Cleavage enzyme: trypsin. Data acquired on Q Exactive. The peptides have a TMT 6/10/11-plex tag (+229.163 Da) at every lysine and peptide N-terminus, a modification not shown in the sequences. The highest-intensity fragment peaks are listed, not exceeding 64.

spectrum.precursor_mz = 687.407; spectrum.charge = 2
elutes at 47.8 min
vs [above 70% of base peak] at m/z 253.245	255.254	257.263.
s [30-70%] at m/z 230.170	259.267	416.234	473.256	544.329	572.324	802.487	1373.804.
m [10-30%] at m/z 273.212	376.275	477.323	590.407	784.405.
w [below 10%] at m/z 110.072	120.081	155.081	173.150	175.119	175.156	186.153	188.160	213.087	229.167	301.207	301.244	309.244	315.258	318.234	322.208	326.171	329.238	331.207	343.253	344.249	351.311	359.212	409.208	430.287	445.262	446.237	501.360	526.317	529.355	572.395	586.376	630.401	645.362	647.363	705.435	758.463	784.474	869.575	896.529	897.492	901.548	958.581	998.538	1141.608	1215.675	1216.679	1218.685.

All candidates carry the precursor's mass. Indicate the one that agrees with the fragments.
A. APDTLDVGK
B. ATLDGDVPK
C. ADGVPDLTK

Option C.

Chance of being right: 0.99
Peak labels: intact tag 230.17, a1 273.21, b1 301.21, PDL internal 326.17, y1 376.28, b2 416.23, a3 445.26, b3 473.26, y2 477.32, a4 544.33, b4 572.32, y3-H2O 572.40, y3 590.41, y4 705.44, b6 784.41, y5-H2O 784.47, y5 802.49, b7 897.49, y6 901.55, y7 958.58, b8 998.54, p 1373.80